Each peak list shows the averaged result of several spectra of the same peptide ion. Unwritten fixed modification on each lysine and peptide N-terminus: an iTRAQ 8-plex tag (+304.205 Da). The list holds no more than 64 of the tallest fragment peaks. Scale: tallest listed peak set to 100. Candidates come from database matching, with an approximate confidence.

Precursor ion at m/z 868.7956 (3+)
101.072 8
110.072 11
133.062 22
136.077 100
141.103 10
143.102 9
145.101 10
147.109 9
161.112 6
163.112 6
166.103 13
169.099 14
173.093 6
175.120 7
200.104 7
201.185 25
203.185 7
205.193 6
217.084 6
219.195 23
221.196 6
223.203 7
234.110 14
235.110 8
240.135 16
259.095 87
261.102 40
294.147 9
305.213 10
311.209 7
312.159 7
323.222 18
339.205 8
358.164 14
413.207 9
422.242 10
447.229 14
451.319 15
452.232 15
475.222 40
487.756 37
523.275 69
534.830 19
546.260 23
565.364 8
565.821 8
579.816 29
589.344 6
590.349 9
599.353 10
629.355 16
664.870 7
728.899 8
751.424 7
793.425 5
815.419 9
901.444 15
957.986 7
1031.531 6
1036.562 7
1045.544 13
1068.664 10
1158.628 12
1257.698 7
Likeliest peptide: FHANEAAIVAQAGYPAAVTIATN [highly likely]
Mods: only the fixed ones
Elemental formula: C110[13C]7H182N31[15N]O35
Bond coverage: 9 of 22
Protein match: Protein translocase subunit SecA (secA, P10408)
Position in protein: 483-505
Taxon: Escherichia coli
Peak identities: 101.072 [Q immonium], 110.072 [H immonium], 133.062 [y1], 136.077 [Y immonium], 217.084 [y2-NH3], 234.110 [y2], 240.135 [PAA internal], 305.213 [whole tag], 339.205 [PAAV internal], 487.756 [b6^2+], 523.275 [b7^2+], 579.816 [b8^2+], 589.344 [b2], 629.355 [b9^2+], 664.870 [b10^2+], 728.899 [b11^2+], 1045.544 [b7], 1158.628 [b8], 1257.698 [b9]

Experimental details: The sample comes from Escherichia coli. The spectra were recorded with HCD fragmentation.